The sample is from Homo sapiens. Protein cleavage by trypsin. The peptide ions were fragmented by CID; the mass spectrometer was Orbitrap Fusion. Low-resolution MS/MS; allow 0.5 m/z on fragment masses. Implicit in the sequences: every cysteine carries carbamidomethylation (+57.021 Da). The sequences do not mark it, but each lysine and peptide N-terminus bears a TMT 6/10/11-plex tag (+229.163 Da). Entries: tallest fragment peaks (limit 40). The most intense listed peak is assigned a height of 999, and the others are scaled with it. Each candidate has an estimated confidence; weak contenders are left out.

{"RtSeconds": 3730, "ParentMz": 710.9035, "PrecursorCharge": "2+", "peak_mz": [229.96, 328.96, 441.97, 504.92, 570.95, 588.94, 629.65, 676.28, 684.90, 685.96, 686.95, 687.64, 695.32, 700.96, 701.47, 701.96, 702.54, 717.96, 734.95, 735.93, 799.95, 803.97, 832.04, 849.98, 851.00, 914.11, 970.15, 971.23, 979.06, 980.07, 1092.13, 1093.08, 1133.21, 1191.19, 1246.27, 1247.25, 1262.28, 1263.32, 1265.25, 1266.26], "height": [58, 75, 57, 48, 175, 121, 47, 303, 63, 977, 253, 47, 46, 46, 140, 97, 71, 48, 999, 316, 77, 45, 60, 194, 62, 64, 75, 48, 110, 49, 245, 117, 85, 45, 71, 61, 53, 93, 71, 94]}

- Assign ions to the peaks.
  b1 (328.96), b2 (441.97), b3 (570.95), b4 (685.96), b4 13C (686.95), precursor-H2O++ (701.47), y6-NH3 (717.96), y6 (734.95), y6 13C (735.93), b5 (799.95), y7-H2O (832.04), y7 (849.98), y7 13C (851.00), b7 (970.15), b7 13C (971.23), y8 (979.06), y8 13C (980.07), y9 (1092.13), y9 13C (1093.08), b8 (1133.21), b9 (1246.27), b9 13C (1247.25)

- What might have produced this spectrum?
  VLEDNIGYLR, probability 0.99

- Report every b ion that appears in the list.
  b1, b2, b3, b4, b5, b7, b8 and b9.